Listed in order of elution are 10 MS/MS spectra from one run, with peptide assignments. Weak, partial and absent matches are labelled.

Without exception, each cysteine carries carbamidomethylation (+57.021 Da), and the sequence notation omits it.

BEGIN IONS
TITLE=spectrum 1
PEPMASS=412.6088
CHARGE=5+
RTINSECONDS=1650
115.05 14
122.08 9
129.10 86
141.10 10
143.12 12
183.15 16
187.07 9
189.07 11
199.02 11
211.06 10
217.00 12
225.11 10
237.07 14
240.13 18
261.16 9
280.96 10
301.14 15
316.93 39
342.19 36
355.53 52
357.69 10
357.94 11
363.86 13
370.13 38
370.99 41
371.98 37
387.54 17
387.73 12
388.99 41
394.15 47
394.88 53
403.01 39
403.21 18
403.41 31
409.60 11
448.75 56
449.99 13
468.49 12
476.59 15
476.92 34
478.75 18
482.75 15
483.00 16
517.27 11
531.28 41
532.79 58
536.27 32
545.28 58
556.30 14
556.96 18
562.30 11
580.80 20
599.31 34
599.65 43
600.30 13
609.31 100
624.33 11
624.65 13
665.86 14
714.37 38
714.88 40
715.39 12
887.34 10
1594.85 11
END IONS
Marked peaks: y_1-H2O at 129.10, b_2 at 189.07, y_3 at 261.16, y_10+++ at 363.86, y_11+++ at 387.54, y_7++ at 387.73, y_14+++ at 476.59, y_10-H2O++ at 536.27, y_10++ at 545.28, y_16+++ at 562.30, y_11++ at 580.80, b_17+++ at 600.30, y_12++ at 609.31, y_18+++ at 624.33, y_13++ at 665.86, y_14++ at 714.37, y_14++ iso1 at 714.88
Proposed sequence: MGGEEKPIGAGEEKQKEGGK
Conf.: very likely, 90%
Could also be: none found

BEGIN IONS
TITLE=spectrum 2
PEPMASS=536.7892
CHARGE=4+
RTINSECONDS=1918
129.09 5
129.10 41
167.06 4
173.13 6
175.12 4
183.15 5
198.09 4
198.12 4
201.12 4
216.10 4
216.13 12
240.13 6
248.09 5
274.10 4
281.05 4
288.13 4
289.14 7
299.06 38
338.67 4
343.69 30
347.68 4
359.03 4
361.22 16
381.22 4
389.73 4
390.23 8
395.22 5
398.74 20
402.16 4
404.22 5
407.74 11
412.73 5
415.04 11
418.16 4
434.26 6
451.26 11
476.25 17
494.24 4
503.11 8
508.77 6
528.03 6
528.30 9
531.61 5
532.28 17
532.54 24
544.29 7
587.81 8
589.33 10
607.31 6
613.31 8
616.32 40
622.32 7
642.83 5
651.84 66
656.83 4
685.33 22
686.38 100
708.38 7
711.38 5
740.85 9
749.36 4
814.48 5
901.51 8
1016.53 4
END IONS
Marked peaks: internal SI-CO at 173.13, y_1 at 175.12, internal QS-H2O at 198.09, internal SK-H2O at 198.12, internal SI at 201.12, internal QS at 216.10, internal SK at 216.13, b_2-H2O at 240.13, internal SAD at 274.10, y_6++ at 343.69, y_3 at 361.22, y_7-H2O++ at 398.74, y_7++ at 407.74, b_7-H2O++ at 412.73, y_8++ at 451.26, y_4 at 476.25, y_9++ at 508.77, precursor-H2O++++ at 532.28, precursor-NH3++++ at 532.54, y_10++ at 544.29, y_11++ at 587.81, y_5 at 589.33, y_12-H2O++ at 607.31, b_12-H2O++ at 613.31, y_12++ at 616.32, b_12++ at 622.32, y_13-H2O++ at 642.83, y_13++ at 651.84, b_13-H2O++ at 656.83, y_6 at 686.38, y_14++ at 708.38, b_6-H2O at 711.38, y_7 at 814.48, y_8 at 901.51, y_9 at 1016.53
Proposed sequence: EKKQQSIAGSADSKPIDVSR
Conf.: near certain, 99%
Could also be: none found

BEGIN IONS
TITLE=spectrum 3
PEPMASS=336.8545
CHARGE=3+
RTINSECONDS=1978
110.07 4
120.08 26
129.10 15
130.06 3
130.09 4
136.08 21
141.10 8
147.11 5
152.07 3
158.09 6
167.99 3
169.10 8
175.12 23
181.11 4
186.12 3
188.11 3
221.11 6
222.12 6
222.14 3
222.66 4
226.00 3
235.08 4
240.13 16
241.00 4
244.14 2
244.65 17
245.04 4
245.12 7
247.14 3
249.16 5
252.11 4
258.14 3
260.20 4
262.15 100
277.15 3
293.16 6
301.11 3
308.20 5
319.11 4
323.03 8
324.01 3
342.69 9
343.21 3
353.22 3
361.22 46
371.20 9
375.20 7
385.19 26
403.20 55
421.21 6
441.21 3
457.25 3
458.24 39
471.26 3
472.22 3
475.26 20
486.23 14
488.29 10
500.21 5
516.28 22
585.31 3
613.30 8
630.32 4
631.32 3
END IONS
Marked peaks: imm Y at 136.08, y_1-NH3 at 158.09, y_1 at 175.12, y_3++ at 181.11, b_2-H2O at 240.13, y_2-H2O at 244.14, y_2-NH3 at 245.12, internal YL-CO at 249.16, b_2 at 258.14, y_2 at 262.15, internal YL at 277.15, y_3-H2O at 343.21, y_3 at 361.22, b_3-H2O at 403.20, b_3 at 421.21, y_4-NH3 at 458.24, y_4 at 475.26, b_4-H2O at 516.28, b_5-H2O at 630.32
Proposed sequence: EKYLNVSR
Conf.: near certain, 99%
Could also be: none found

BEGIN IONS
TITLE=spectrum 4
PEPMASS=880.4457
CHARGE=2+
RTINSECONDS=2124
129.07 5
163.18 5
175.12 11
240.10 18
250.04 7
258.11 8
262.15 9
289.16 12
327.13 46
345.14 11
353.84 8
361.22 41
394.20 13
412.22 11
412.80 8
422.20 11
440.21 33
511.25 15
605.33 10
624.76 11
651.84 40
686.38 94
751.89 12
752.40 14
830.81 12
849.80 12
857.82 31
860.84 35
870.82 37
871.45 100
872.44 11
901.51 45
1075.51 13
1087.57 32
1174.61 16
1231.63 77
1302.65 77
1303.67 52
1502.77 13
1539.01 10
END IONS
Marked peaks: internal AG at 129.07, y_1 at 175.12, b_2-H2O at 240.10, b_2 at 258.11, y_2 at 262.15, b_3-H2O at 327.13, b_3 at 345.14, y_3 at 361.22, b_4-H2O at 440.21, b_5-H2O at 511.25, y_13++ at 651.84, y_6 at 686.38, y_15++ at 751.89, y_15++ iso1 at 752.40, y_8 at 901.51, y_10 at 1087.57, y_11 at 1174.61, y_12 at 1231.63, y_13 at 1302.65, y_15 at 1502.77
Proposed sequence: Q(deam)QSIAGSADSKPIDVSR
Conf.: likely, 80%
Could also be: QQ(deam)SIAGSADSKPIDVSR (long shot, 15%)
Localization is not certain.

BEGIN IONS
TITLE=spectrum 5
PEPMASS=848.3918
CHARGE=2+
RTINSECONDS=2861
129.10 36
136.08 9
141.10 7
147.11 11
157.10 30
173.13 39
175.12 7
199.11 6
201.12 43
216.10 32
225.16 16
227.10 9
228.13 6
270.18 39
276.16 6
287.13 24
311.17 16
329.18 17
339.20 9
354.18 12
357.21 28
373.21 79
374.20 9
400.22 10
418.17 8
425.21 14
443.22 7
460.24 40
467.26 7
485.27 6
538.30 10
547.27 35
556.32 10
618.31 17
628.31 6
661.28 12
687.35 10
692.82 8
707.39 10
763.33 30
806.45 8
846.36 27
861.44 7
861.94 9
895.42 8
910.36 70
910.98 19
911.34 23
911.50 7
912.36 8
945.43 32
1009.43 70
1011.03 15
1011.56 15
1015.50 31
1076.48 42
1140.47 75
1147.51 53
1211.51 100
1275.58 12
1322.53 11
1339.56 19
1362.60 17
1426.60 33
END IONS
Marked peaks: a_2 at 129.10, y_1 at 147.11, b_2 at 157.10, b_3 at 270.18, y_2 at 276.16, b_4-H2O at 339.20, b_4 at 357.21, y_3 at 373.21, y_4 at 460.24, y_5 at 547.27, y_6 at 618.31, y_12-H2O++ at 661.28, y_12-NH3 at 1322.53, y_12 at 1339.56, y_13 at 1426.60
Proposed sequence: GVLSQ(deam)AMVMCASSPEK
Conf.: very likely, 95%
Could also be: none found

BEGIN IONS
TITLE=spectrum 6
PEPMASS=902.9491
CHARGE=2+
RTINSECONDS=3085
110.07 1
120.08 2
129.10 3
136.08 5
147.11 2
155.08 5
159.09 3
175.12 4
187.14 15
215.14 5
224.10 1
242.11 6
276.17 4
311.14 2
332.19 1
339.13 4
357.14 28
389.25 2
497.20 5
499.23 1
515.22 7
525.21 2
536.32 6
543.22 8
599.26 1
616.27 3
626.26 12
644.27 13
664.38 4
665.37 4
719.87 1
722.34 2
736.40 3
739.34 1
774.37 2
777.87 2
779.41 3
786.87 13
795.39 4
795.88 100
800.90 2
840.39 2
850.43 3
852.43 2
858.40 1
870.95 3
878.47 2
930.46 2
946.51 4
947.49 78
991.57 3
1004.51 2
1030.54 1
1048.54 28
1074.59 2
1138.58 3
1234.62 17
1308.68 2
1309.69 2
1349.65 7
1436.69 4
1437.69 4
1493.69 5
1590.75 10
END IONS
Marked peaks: imm F at 120.08, internal PG at 155.08, imm W at 159.09, y_1 at 175.12, a_2 at 187.14, b_2 at 215.14, internal PGS-H2O at 224.10, internal PGS at 242.11, y_2 at 276.17, internal PGSD at 357.14, y_3 at 389.25, internal WTPN at 499.23, y_4 at 536.32, internal PGSDW at 543.22, internal PGSDWT at 644.27, y_6 at 736.40, b_7-H2O at 739.34, y_14-H2O++ at 786.87, y_14++ at 795.88, b_8-H2O at 840.39, y_7 at 850.43, y_15++ at 852.43, b_8 at 858.40, y_8-NH3 at 930.46, y_8 at 947.49, y_9-H2O at 1030.54, y_9 at 1048.54, y_10 at 1234.62, y_11 at 1349.65, y_12 at 1436.69, y_12 iso1 at 1437.69, y_13 at 1493.69, y_14 at 1590.75
Proposed sequence: TLPGSDWTPNAQ(deam)FITR
Conf.: very likely, 95%
Could also be: none found

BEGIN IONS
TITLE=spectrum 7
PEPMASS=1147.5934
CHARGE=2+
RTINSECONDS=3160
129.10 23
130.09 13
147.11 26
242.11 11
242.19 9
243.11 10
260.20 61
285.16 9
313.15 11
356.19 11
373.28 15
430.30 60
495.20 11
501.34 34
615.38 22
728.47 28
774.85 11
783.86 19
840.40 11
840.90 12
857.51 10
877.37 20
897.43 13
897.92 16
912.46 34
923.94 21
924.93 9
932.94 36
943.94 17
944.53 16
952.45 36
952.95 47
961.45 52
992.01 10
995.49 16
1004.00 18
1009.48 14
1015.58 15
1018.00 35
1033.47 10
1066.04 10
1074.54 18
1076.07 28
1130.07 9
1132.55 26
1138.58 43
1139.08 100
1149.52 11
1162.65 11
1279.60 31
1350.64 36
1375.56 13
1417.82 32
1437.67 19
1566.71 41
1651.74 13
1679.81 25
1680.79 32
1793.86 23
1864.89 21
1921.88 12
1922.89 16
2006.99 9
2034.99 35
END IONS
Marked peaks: y_1-H2O at 129.10, y_1-NH3 at 130.09, y_1 at 147.11, b_3 at 242.11, y_2-H2O at 242.19, internal NAG at 243.11, y_2 at 260.20, a_4 at 285.16, b_4 at 313.15, internal LNAG at 356.19, y_3 at 373.28, y_4 at 430.30, y_5 at 501.34, y_6 at 615.38, y_7 at 728.47, b_15-H2O++ at 774.85, b_15++ at 783.86, b_16++ at 840.40, b_16++ iso1 at 840.90, y_8 at 857.51, b_9 at 877.37, b_17++ at 897.43, b_18-H2O++ at 923.94, b_18++ at 932.94, y_9 at 944.53, b_19-H2O++ at 952.45, b_19-NH3++ at 952.95, b_19++ at 961.45, b_20-NH3++ at 1009.48, y_10 at 1015.58, b_20++ at 1018.00, b_10 at 1033.47, b_21-NH3++ at 1066.04, b_21++ at 1074.54, b_11 at 1132.55, precursor-H2O++ at 1138.58, precursor-NH3++ at 1139.08, y_11 at 1162.65, b_12 at 1279.60, b_13 at 1350.64, y_13 at 1417.82, b_14 at 1437.67, b_15 at 1566.71, b_16 at 1679.81, b_17 at 1793.86, b_18 at 1864.89, b_19 at 1921.88, b_19 iso1 at 1922.89, a_20 at 2006.99, b_20 at 2034.99
Proposed sequence: SGPASTFNDRVFASELNAGIIK
Conf.: near certain, 99%
Could also be: none found

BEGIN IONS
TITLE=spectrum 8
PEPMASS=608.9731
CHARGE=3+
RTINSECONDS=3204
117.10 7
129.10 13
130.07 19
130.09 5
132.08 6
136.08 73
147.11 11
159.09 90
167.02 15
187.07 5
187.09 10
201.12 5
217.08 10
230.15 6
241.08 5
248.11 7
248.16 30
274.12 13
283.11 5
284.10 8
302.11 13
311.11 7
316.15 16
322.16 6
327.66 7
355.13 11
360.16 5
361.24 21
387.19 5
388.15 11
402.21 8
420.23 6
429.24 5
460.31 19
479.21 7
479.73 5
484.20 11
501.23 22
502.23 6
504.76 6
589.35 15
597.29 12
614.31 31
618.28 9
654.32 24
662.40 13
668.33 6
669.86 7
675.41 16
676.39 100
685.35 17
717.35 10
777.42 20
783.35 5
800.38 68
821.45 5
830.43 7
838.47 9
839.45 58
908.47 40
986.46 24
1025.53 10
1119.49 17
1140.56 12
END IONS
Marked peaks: y_1-H2O at 129.10, y_1-NH3 at 130.09, imm Y at 136.08, y_1 at 147.11, imm W at 159.09, internal AD at 187.07, internal SQ(deam) at 217.08, a_2 at 230.15, y_2 at 248.16, internal DW-CO at 274.12, internal DW at 302.11, internal SQ(deam)V at 316.15, y_3 at 361.24, b_3 at 387.19, y_7++ at 420.23, internal SQ(deam)VI at 429.24, y_4 at 460.31, internal YSQ(deam)V at 479.21, b_4-NH3 at 484.20, b_4 at 501.23, y_8-NH3++ at 504.76, y_5 at 589.35, b_5-NH3 at 597.29, b_5 at 614.31, b_6-NH3 at 668.33, y_6 at 676.39, b_6 at 685.35, b_7-NH3 at 783.35, b_7 at 800.38, y_7-H2O at 821.45, y_7 at 839.45, b_8 at 986.46, y_8 at 1025.53, y_9 at 1140.56
Proposed sequence: KEENLADWYSQ(deam)VITK
Conf.: near certain, 99%
Could also be: none found

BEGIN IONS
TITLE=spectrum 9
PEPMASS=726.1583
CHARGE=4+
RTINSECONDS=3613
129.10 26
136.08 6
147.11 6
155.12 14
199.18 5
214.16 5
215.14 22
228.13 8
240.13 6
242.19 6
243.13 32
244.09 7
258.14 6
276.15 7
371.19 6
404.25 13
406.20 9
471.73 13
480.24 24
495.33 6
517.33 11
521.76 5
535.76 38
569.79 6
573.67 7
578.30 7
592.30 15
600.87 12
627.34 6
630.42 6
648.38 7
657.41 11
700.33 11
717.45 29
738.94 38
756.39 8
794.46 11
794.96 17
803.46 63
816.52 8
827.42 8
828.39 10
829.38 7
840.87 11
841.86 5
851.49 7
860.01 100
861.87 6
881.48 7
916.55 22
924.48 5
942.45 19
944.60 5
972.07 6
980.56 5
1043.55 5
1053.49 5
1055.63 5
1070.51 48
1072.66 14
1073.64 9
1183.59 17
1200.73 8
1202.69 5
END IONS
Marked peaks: y_1-H2O at 129.10, imm Y at 136.08, y_1 at 147.11, a_2 at 215.14, internal QV at 228.13, internal LK at 242.19, b_2 at 243.13, internal DQ at 244.09, y_2-H2O at 258.14, y_2 at 276.15, b_3 at 371.19, y_3 at 404.25, internal IEY at 406.20, b_9++ at 471.73, y_4 at 517.33, b_10++ at 535.76, y_14+++ at 573.67, b_11++ at 592.30, y_10++ at 600.87, b_6 at 627.34, y_5 at 630.42, y_11++ at 657.41, y_6 at 717.45, y_12++ at 738.94, b_7 at 756.39, y_13-H2O++ at 794.46, y_13-H2O++ iso1 at 794.96, y_13++ at 803.46, y_7 at 816.52, b_8 at 827.42, y_14-NH3++ at 851.49, y_14++ at 860.01, y_15++ at 916.55, b_9 at 942.45, b_18++ at 1043.55, b_10-NH3 at 1053.49, b_10 at 1070.51, b_11 at 1183.59, y_10 at 1200.73
Proposed sequence: LEQKGAEADQIIEYLKQQVSLLKEK
Conf.: very likely, 90%
Could also be: none found

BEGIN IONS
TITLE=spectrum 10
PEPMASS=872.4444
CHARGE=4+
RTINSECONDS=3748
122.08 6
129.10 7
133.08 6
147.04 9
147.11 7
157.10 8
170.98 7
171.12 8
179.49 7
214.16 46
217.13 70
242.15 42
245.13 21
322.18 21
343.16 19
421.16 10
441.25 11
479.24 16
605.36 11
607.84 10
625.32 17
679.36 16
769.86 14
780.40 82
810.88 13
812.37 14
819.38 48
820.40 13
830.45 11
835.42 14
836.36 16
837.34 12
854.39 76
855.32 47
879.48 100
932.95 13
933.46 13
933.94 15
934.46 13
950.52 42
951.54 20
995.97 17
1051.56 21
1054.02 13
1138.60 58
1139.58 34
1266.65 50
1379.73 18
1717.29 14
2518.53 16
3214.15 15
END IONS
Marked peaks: y_1-H2O at 129.10, y_1 at 147.11, a_2 at 214.16, internal PF-CO at 217.13, b_2 at 242.15, internal PF at 245.13, b_3-NH3 at 322.18, internal ENV at 343.16, y_5 at 479.24, y_13-NH3++ at 625.32, y_7 at 679.36, y_8 at 780.40, y_9 at 879.48, y_10 at 950.52, b_19-NH3++ at 995.97, y_11 at 1051.56, b_20++ at 1054.02, y_12 at 1138.60, y_13 at 1266.65, y_14 at 1379.73
Proposed sequence: QIPFPSGTPLHANSMVSENVIQSTAVTTVSSGTK selected as M+1
Conf.: very likely, 85%
Could also be: none found

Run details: The sample is from Homo sapiens. Proteins were subjected to digestion with trypsin. MS/MS fragmentation: HCD.